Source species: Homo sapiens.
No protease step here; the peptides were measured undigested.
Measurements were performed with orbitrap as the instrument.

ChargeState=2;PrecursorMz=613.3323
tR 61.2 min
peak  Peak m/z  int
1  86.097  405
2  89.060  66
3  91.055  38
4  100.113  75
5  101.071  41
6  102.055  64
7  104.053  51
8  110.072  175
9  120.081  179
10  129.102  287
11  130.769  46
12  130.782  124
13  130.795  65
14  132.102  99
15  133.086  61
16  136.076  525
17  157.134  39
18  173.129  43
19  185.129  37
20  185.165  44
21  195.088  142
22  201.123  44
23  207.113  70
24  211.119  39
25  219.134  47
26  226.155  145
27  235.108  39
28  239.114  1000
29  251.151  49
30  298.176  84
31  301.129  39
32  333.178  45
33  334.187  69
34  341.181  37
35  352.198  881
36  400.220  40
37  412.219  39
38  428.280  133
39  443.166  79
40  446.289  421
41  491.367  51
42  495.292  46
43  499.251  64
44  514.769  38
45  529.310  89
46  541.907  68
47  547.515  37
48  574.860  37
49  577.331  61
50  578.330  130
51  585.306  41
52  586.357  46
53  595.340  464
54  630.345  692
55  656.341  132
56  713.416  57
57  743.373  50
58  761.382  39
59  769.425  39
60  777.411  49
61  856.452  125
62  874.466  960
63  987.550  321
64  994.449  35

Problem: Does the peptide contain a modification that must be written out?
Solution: No modifications to list.

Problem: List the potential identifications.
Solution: THLPFPKDASL [high]

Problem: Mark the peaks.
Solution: y1 132.10; y2 219.13; y6 630.35; y7 777.41; y8 874.47; y9 987.55; b2 239.11; b3 352.20; y2-H2O 201.12; y8-H2O 856.45; b3-H2O 334.19; a2 211.12; int PK 226.16; int HL 251.15; int PKD 341.18; int PKDA 412.22; int PKDAS 499.25; int PFPKD 585.31; int PFPKDA 656.34; L/I immonium 86.10; H immonium 110.07; F immonium 120.08

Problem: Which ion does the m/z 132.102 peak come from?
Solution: Identity of m/z 132.102: y1 - the last residue (L), charge 1+.

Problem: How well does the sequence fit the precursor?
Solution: That is an error of -0.2 ppm, since the calculated m/z is 613.3324.

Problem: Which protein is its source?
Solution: Bombesin receptor-activated protein C6orf89 (C6orf89, Q6UWU4), residues 250 to 260.